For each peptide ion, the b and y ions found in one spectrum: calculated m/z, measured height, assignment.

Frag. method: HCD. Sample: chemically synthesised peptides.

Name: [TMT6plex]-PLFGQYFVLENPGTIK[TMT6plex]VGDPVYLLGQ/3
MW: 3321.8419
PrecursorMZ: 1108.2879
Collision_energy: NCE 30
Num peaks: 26
147.076 17 y(1)+
204.098 23 y(2)+
317.182 14 y(3)+
430.266 8 y(4)+
440.307 4 b(2)+
587.375 6 b(3)+
593.329 8 y(5)+
644.397 2 b(4)+
772.456 16 b(5)+
789.451 9 y(7)+
893.519 5 y(15)++
935.519 28 b(6)+
961.499 3 y(9)+
1060.567 3 y(10)+
1082.587 38 b(7)+
1132.148 63 b(16)++
1181.656 100 b(8)+
1210.193 34 b(18)++
1267.707 99 b(19)++
1294.740 18 b(9)+
1365.767 31 b(21)++
1417.825 9 y(11)+
1423.782 25 b(10)+
1503.841 18 b(23)++
1537.825 22 b(11)+
1786.031 4 y(15)+

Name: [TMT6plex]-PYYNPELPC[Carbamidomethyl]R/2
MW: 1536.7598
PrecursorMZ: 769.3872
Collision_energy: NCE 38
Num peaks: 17
175.119 61 y(1)+
327.223 7 b(1)+
335.150 4 y(2)+
432.202 62 y(3)+
490.286 66 b(2)+
545.286 87 y(4)+
653.350 48 b(3)+
674.329 3 y(5)+
767.393 100 b(4)+
771.382 47 y(6)+
864.445 4 b(5)+
885.425 18 y(7)+
993.488 46 b(6)+
1048.488 18 y(8)+
1106.572 12 b(7)+
1211.551 10 y(9)+
1363.655 8 b(9)+

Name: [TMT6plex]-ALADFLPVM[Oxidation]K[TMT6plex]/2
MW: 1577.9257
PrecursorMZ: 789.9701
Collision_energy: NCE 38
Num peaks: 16
301.207 46 b(1)+
376.276 26 y(1)+
414.291 37 b(2)+
485.328 22 b(3)+
523.311 6 y(2)+
600.355 100 b(4)+
719.432 48 y(4)+
747.424 75 b(5)+
832.516 17 y(5)+
860.508 77 b(6)+
957.561 5 b(7)+
979.585 6 y(6)+
1056.629 9 b(8)+
1094.612 3 y(7)+
1165.649 2 y(8)+
1278.733 2 y(9)+

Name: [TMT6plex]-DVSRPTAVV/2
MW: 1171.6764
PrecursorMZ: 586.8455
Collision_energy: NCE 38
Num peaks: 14
118.086 14 y(1)+
217.155 36 y(2)+
344.203 86 b(4)++
345.197 82 b(1)+
443.253 27 b(6)++
444.266 32 b(2)+
478.772 68 b(7)++
486.292 23 y(5)+
528.306 100 b(8)++
531.298 23 b(3)+
642.393 9 y(6)+
687.399 9 b(4)+
729.425 14 y(7)+
828.494 45 y(8)+

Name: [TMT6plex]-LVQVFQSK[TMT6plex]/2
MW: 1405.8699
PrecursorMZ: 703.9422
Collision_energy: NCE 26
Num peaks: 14
343.254 100 b(1)+
376.276 25 y(1)+
442.323 92 b(2)+
463.308 33 y(2)+
570.381 67 b(3)+
591.366 42 y(3)+
669.450 75 b(4)+
738.435 100 y(4)+
816.518 33 b(5)+
837.503 50 y(5)+
944.577 25 b(6)+
965.562 92 y(6)+
1031.609 17 b(7)+
1064.630 92 y(7)+

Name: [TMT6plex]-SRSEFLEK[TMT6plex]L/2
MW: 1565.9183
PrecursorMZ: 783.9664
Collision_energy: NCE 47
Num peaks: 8
317.202 97 b(1)+
473.303 74 b(2)+
489.360 100 y(2)+
618.402 44 y(3)+
689.378 79 b(4)+
836.446 47 b(5)+
949.530 29 b(6)+
1078.573 47 b(7)+